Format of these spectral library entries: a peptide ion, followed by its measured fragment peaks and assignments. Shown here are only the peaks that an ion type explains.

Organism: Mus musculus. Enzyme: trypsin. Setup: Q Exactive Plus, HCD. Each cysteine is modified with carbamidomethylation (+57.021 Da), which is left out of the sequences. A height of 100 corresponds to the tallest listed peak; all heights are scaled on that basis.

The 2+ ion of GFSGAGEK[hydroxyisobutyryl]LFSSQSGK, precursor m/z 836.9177
120.08 62 immonium F
129.10 100 y1-H2O+
130.09 54 y1-NH3+
147.11 86 y1+
177.10 65 a2+
205.10 34 b2+
216.10 30 SGA internal
291.17 41 y3+
506.26 54 y5+
593.29 71 y6+
740.36 86 y7+
853.45 63 y8+
1067.57 37 y9+
1253.63 48 y11+
Confidence in the match: good, 90%